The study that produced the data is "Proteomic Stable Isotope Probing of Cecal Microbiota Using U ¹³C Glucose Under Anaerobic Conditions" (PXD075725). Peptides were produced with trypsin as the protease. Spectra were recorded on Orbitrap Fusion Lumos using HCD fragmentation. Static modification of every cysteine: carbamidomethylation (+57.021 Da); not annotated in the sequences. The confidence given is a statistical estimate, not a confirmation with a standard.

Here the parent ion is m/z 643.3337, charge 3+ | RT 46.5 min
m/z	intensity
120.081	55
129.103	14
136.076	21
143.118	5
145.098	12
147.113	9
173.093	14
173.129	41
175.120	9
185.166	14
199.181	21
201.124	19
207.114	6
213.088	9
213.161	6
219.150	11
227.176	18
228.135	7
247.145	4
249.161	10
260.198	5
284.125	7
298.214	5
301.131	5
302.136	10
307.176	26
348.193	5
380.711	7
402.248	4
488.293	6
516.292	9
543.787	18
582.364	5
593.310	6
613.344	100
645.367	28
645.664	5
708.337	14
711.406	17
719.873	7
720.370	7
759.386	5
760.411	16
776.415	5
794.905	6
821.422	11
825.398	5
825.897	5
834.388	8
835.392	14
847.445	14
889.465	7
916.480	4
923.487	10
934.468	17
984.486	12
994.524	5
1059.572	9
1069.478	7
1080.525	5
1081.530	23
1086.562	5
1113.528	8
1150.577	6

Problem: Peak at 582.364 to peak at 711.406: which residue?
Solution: The two peaks differ by 129.042; this matches glutamate (E), residue mass 129.043.

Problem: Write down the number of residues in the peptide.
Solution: A total of 18 residues.

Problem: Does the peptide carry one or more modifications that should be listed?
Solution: The answer is no.

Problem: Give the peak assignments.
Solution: 175.12 y1 +R | 402.25 y4 +GGI | 516.29 y5 +N | 613.34 y6 +P | 307.18 y6^2 | 760.41 y7 +F | 380.71 y7^2 | 847.45 y8 +S | 227.18 b2 +LL | 582.36 b5 +VQQ | 711.41 b6 +E | 923.49 b8 +PD | 994.52 b9 +A | 1150.58 b11-18 | 199.18 a2 | 185.17 int. LV-28 | 213.09 int. PD | 213.16 int. LV | 228.14 int. VQ | 284.13 int. PDA | 120.08 immonium F

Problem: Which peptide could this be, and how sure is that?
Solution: LLVQQEPDASSFPNGGIR
Certainty: fairly high, 95%
Lower-ranked matches: n/a

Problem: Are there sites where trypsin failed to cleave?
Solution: There are none.